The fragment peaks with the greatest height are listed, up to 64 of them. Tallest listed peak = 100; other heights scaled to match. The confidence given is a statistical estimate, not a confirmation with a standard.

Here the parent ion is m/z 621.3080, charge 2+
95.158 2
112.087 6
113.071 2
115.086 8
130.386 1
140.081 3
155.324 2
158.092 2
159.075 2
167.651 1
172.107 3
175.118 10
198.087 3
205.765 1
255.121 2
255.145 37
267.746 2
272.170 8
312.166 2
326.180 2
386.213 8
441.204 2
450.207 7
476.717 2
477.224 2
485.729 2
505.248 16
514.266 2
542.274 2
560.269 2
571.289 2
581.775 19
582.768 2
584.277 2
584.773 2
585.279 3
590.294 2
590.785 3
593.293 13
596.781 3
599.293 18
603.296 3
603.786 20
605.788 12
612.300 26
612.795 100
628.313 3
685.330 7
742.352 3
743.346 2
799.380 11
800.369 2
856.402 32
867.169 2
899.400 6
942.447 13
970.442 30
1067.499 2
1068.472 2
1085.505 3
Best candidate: GTGR[+14.0157]GGGGGGGGGAPR
Confidence in the match: secure
Modifications: methylation on R4
Chemical formula: C47H80N22O18
Theoretical neutral mass: 1240.6021 Da
Precursor error: -0.5 ppm
Intensity explained: 71%
Backbone bonds with an ion: 11 of 15
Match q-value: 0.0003
Residues whose order the peaks leave open: G1-T2, G3-R4
Interpreted peaks:
95.158 2 <?>
112.087 6 <Imm-R-NH3>
113.071 2 <?>
115.086 8 <?>
130.386 1 <?>
140.081 3 <?>
155.324 2 <?>
158.092 2 <y1-NH3>
159.075 2 <b2>
167.651 1 <?>
172.107 3 <?>
175.118 10 <y1>
198.087 3 <b3-H2O>
205.765 1 <?>
255.121 2 <?>
255.145 37 <y2-NH3>
267.746 2 <?>
272.170 8 <y2>
312.166 2 <?>
326.180 2 <y3-NH3>
386.213 8 <b4>
441.204 2 <b13-H2O 2+>
450.207 7 <b13 2+>
476.717 2 <b14-H2O 2+>
477.224 2 <?>
485.729 2 <b14 2+>
505.248 16 <y13-NH3 2+>
514.266 2 <y6>
542.274 2 <y14 2+>
560.269 2 <?>
571.289 2 <y7>
581.775 19 <?>
582.768 2 <?>
584.277 2 <y15-NH3 2+>
584.773 2 <?>
585.279 3 <?>
590.294 2 <?>
590.785 3 <?>
593.293 13 <?>
596.781 3 <?>
599.293 18 <?>
603.296 3 <?>
603.786 20 <?>
605.788 12 <?>
612.300 26 <precursor-H2O 2+>
612.795 100 <precursor-NH3 2+>
628.313 3 <y8>
685.330 7 <y9>
742.352 3 <y10>
743.346 2 <?>
799.380 11 <y11>
800.369 2 <?>
856.402 32 <y12>
867.169 2 <?>
899.400 6 <b13>
942.447 13 <a14>
970.442 30 <b14>
1067.499 2 <b15>
1068.472 2 <?>
1085.505 3 <?>

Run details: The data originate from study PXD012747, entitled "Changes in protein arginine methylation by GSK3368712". The biological source of the sample is Homo sapiens. Digestion was done with trypsin. Dissociation method: HCD.